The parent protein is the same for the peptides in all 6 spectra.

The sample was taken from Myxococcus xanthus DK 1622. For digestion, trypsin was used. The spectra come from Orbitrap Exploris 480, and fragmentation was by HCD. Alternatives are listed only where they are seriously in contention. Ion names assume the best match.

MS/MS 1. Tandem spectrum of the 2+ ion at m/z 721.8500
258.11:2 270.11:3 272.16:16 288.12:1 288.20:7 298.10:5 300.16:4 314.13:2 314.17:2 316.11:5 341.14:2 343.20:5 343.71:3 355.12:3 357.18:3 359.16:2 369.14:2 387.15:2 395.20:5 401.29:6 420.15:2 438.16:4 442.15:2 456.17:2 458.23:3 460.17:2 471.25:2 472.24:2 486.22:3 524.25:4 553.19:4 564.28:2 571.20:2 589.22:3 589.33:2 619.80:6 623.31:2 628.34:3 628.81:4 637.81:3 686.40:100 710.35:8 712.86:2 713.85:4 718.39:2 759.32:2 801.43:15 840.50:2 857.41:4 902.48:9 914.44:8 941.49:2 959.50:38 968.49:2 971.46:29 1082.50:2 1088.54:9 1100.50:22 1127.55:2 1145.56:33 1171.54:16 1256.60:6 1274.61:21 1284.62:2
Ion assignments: 258.11 internal AEG; 272.16 b3; 343.20 b4; 395.20 y3; 472.24 b5; 524.25 y4; 623.31 y5; 710.35 y6; 857.41 y7; 914.44 y8; 971.46 y9; 1082.50 y10-H2O; 1100.50 y10; 1171.54 y11; 1284.62 y12
Best hit: SALAEGGFSVEGYR (almost certain, 99%)

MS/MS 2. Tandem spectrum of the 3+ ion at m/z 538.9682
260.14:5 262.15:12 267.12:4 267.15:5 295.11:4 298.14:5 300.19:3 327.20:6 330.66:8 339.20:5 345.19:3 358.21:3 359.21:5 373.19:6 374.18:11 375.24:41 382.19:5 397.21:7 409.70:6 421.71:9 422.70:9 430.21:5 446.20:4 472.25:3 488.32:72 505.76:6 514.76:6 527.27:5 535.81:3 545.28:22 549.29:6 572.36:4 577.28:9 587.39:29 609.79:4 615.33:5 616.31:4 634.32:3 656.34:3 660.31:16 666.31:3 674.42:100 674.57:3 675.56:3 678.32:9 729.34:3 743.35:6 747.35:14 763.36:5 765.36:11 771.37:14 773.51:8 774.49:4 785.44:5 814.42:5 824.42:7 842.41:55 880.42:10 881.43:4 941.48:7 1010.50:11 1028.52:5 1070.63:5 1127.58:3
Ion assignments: 260.14 internal MK; 262.15 y2; 298.14 internal PEA; 300.19 internal SVL; 358.21 y3-NH3; 359.21 internal MKV; 375.24 y3; 397.21 internal VPEA; 421.71 b8++; 446.20 b4; 488.32 y4; 505.76 b10-H2O++; 514.76 b10++; 527.27 b5-H2O; 535.81 y10++; 545.28 b5; 587.39 y5; 674.42 y6; 771.37 b7; 814.42 a8; 842.41 b8; 941.48 b9; 1010.50 b10-H2O; 1028.52 b10; 1070.63 y10; 1127.58 b11
Best hit: GEMKVPEAVSVLLSR (almost certain, 99%)

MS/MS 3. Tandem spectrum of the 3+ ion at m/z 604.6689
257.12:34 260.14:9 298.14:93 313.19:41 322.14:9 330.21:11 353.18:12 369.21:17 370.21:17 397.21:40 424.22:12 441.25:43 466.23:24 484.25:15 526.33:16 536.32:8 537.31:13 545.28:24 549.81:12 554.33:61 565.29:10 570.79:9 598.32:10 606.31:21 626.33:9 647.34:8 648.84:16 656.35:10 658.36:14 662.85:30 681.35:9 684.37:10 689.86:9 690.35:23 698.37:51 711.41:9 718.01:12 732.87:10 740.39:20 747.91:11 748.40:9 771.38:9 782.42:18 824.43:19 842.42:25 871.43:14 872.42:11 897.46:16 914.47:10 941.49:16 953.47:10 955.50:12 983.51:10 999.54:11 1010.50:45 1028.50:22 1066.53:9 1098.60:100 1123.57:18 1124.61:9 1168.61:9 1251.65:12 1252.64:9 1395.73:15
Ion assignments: 298.14 internal PEA; 313.19 b3; 370.21 internal IQQ; 397.21 internal VPEA; 424.22 b4-NH3; 441.25 b4; 526.33 a5; 536.32 b5-H2O; 537.31 b5-NH3; 549.81 b10++; 554.33 b5; 598.32 b11++; 662.85 b12++; 689.86 b13-NH3++; 698.37 b13++; 740.39 b7; 747.91 b14++; 782.42 b15-H2O++; 871.43 b8; 999.54 b9; 1098.60 b10; 1395.73 b13
Best hit: AIQQLGEMKVPEAVSVL (almost certain, 99%)

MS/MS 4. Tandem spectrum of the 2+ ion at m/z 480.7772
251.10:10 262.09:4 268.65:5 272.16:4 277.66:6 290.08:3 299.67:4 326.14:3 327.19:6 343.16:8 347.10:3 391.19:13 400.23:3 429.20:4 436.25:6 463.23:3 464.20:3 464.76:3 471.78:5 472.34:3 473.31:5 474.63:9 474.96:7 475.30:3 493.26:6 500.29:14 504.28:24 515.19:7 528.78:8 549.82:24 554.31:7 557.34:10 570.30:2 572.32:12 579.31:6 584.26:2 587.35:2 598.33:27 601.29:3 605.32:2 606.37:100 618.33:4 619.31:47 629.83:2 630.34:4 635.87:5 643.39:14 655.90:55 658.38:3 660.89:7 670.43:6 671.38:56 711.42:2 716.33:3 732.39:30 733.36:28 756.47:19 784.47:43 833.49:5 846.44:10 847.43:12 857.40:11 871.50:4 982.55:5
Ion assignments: 272.16 y3-H2O; 277.66 b5-H2O++; 327.19 b6-H2O++; 436.25 b8++; 471.78 parent-H2O++; 554.31 b5-H2O; 572.32 b5; 643.39 a6; 671.38 b6; 756.47 a7; 784.47 b7; 871.50 b8
Best hit: RVQTSVLSA (highly likely, 90%)

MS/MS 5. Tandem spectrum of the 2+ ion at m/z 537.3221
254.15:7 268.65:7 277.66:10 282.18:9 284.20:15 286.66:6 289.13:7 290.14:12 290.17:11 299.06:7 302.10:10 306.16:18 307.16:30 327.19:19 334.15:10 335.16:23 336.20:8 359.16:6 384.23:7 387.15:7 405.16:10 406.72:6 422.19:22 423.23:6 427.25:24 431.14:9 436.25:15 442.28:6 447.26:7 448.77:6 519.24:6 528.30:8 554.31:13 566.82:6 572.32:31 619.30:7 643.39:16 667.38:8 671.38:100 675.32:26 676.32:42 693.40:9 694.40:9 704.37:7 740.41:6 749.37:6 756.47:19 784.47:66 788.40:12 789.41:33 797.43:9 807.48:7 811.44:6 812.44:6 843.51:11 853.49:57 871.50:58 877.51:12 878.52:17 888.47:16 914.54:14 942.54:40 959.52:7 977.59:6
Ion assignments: 277.66 b5-H2O++; 286.66 b5++; 290.17 y3; 327.19 b6-H2O++; 336.20 b6++; 384.23 b3; 427.25 b8-H2O++; 436.25 b8++; 554.31 b5-H2O; 572.32 b5; 643.39 a6; 671.38 b6; 756.47 a7; 784.47 b7; 843.51 a8; 853.49 b8-H2O; 871.50 b8; 914.54 a9; 942.54 b9
Best hit: RVQTSVLSAL (almost certain, 98%)

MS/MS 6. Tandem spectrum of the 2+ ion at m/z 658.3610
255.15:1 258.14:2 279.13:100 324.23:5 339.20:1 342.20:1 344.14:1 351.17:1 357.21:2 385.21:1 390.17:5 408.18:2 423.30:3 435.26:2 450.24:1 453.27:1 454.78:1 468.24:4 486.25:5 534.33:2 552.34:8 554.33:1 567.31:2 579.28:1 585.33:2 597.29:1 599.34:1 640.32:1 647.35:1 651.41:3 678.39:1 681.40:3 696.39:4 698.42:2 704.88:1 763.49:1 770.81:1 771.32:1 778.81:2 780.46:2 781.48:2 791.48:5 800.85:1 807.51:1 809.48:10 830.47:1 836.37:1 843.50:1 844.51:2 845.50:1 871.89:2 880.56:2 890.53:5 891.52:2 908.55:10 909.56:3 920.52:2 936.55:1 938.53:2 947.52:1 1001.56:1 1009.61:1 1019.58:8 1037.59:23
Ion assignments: 258.14 b2; 279.13 y2; 324.23 internal PLL; 339.20 b3-H2O; 342.20 internal LVE; 357.21 b3; 390.17 y3-H2O; 408.18 y3; 423.30 internal PLLV; 453.27 internal EPLL; 454.78 b8++; 468.24 b4-H2O; 486.25 b4; 552.34 internal PLLVE; 585.33 y10-NH3++; 696.39 b6; 781.48 a7; 809.48 b7; 830.47 y7; 890.53 b8-H2O; 891.52 b8-NH3; 908.55 b8; 1019.58 b9-H2O; 1037.59 b9
Best hit: EKVEPLLVEPY (almost certain, 99%)

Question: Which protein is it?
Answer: Conserved domain protein (MXAN_3291, Q1D783).

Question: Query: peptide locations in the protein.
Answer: AIQQLGEMKVPEAVSVL (36-52), GEMKVPEAVSVLLSR (41-55), RVQTSVLSA (200-208), RVQTSVLSAL (200-209), SALAEGGFSVEGYR (207-220), EKVEPLLVEPY (221-231).

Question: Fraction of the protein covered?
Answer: 52 out of 243 residues (21%).